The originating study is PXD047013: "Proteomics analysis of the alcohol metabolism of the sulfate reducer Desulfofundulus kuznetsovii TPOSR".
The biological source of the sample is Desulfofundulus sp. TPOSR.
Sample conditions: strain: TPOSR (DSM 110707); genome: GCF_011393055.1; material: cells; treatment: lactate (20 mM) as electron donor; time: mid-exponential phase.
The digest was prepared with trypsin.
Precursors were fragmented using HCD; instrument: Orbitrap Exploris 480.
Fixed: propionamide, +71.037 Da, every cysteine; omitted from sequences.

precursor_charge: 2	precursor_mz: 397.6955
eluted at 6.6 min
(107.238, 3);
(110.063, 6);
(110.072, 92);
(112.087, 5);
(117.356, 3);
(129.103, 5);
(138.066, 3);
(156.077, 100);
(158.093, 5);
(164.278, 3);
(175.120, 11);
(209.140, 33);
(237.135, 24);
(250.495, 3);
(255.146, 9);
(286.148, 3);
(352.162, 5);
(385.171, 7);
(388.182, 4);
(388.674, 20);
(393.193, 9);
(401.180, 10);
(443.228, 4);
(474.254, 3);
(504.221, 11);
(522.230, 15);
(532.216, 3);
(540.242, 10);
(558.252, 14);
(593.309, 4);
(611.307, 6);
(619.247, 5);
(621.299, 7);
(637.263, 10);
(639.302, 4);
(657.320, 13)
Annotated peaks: y1+ at 156.077, imm H at 110.072, a2+ at 209.140, b2+ at 237.135, b5-H2O+ at 522.230, y5+ at 558.252, y6+ at 657.320, b5+ at 540.242, y2+ at 255.146, b6-H2O+ at 621.299, b3+ at 352.162, b6+ at 639.302, y4+ at 443.228, y1-H2O+ at 138.066
Peptide call: HVDSTVH
Posterior probability: 0.98
Modifications: none; Formula: C33H51N11O12; Monoisotopic mass: 793.3719 Da; Bond coverage: 5 of 6; Observed mass: 793.376 Da; Specificity: one end was not made by the enzyme